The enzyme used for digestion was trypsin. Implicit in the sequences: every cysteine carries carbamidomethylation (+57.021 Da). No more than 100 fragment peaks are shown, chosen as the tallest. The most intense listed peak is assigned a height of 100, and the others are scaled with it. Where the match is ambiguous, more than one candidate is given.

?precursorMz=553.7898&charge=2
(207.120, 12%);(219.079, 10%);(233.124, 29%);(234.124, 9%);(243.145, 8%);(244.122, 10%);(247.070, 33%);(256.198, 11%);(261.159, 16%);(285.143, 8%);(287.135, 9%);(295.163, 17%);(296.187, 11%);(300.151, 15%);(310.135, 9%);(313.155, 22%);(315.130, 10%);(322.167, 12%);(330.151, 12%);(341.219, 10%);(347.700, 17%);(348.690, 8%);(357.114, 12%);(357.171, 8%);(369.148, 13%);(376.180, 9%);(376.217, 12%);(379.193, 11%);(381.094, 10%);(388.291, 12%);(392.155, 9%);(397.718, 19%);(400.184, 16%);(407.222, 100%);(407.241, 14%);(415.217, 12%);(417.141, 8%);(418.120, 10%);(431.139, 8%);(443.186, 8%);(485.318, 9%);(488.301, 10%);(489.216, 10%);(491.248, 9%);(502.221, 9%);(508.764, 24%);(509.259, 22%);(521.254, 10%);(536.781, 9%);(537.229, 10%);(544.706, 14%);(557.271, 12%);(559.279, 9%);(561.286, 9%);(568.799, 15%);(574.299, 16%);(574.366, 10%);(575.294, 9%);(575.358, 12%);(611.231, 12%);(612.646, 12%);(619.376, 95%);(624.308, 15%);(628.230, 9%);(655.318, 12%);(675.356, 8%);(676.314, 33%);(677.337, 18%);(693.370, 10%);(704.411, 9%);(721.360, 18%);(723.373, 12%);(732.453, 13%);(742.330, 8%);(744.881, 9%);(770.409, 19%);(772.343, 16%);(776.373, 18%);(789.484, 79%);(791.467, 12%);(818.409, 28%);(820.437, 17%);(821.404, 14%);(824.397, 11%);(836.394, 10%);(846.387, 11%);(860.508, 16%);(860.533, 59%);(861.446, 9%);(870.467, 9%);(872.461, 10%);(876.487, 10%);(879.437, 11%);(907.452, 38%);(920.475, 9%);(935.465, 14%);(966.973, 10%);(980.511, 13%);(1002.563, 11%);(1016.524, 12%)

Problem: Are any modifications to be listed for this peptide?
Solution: No, there is none to report.

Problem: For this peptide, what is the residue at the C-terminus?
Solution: K = lysine.

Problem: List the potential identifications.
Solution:
* DMAGLLVPYK	99%

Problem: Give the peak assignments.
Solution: a2 = 219.079, b2 = 247.070, b4-H2O = 357.114, y3 = 407.222, y5 = 619.376, y6 = 732.453, y7 = 789.484, y8 = 860.533

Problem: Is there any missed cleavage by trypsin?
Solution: No.

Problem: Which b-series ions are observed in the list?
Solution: b2.